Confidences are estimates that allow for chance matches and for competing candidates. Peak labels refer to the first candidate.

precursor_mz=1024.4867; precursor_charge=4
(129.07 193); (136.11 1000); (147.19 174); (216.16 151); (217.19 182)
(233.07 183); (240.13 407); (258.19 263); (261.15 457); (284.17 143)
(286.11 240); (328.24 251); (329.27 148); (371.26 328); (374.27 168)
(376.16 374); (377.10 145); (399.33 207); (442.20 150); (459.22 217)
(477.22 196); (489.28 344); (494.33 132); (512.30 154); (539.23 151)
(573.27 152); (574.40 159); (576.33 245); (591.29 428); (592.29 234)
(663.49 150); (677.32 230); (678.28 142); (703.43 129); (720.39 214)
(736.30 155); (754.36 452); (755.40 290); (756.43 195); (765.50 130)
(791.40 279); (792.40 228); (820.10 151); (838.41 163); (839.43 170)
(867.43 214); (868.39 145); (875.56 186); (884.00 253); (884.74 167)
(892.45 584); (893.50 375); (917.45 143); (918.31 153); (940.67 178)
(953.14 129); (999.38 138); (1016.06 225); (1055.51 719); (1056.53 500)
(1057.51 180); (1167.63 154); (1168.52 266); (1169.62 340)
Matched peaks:
* 147.19 = y1 +K
* 261.15 = y2 +N
* 374.27 = y3 +L
* 489.28 = y4 +D
* 576.33 = y5 +S
* 677.32 = y6 +T
* 791.40 = y7 +N
* 892.45 = y8 +T
* 1055.51 = y9 +Y
* 1168.52 = y10 +I
* 258.19 = b3 +GSI
* 371.26 = b4 +I
* 442.20 = b5 +A
* 703.43 = b7 +NM[Oxidation]
* 663.49 = b12++
* 720.39 = b13++ +N
* 129.07 = y1-H2O
* 240.13 = b3-H2O
* 940.67 = b17-H2O++
* 136.11 = imm Y
* 893.50 = y8 isotope
* 1056.53 = y9 isotope
Peptide call: GSIIANM[Oxidation]LQEHDNPFTLYPYDTNYLIYTNTSDLNK
Certainty: 90%
Theoretical neutral mass: 4093.9255 Da
Precursor mass error: -1.9 ppm
Explained intensity: 47%
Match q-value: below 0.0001

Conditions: The sample comes from Salmonella phage SPN3US. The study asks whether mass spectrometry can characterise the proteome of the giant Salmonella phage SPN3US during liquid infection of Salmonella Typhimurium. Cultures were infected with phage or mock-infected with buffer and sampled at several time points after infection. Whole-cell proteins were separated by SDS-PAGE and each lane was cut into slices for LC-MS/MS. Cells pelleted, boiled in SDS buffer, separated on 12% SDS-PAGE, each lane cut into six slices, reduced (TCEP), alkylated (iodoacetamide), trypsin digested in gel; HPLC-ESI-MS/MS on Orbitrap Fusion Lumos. Recorded for this sample: material: cells; medium: M9CA medium with glucose. The proteins had been digested by trypsin. These spectra were measured on Orbitrap Fusion Lumos. Expect fragment mass errors of up to 0.5 m/z.